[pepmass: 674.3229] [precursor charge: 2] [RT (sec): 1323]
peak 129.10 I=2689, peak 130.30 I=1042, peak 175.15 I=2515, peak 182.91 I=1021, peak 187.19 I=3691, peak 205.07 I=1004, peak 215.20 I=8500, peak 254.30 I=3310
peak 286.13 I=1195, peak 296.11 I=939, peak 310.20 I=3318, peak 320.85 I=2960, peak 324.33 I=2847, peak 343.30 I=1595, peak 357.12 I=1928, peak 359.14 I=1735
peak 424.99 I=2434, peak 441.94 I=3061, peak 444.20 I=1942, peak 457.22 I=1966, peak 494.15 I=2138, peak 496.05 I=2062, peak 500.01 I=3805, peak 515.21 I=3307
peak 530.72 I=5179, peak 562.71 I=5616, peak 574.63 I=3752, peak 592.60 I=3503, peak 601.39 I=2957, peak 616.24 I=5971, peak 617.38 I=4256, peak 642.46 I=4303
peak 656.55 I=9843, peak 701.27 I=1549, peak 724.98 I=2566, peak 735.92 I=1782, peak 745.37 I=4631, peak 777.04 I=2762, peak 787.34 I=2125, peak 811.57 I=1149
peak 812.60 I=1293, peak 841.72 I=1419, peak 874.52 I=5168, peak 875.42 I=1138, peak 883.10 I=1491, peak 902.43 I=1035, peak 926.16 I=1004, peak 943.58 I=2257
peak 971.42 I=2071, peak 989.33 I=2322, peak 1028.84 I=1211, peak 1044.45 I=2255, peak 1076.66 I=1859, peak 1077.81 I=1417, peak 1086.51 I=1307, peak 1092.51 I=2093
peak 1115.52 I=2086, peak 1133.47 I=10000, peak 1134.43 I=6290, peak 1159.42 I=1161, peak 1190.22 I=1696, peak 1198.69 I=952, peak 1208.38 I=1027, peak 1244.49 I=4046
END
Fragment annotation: 175.15 (y1 +R), 343.30 (y3 +AP), 444.20 (y4 +T), 515.21 (y5 +A), 616.24 (y6 +T), 745.37 (y7 +E), 874.52 (y8 +E), 989.33 (y9 +D), 1133.47 (y11 +GS), 215.20 (b2 +LT), 359.14 (b4 +GS), 971.42 (y9-18), 1115.52 (y11-18), 187.19 (a2), 254.30 (b3-18 or y2-18), 1076.66 (y10 or b11), 875.42 (y8 13C), 1134.43 (y11 13C)
Peptide matches:
1) LTGSDEETATAPR	very high, 99%
Mods: none
Formula: C54H90N16O24
Theoretical neutral mass: 1346.6314 Da
Precursor mass error: -0.1 ppm
Backbone bonds with an ion: 9 of 12
Protein: Nuclear pore complex protein Nup160 (nup160, A0AB32TC69)
Position in protein: 910-922

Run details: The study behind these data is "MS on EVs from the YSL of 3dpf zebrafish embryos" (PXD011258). Organism of origin: Danio rerio. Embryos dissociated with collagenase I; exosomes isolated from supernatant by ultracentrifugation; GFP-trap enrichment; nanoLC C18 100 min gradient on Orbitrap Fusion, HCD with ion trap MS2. Recorded for this sample: material: extracellular vesicles. For digestion, trypsin was used. Precursors were fragmented using HCD; instrument: LTQ Orbitrap. Fragment masses are of low resolution, good to about 0.5 m/z.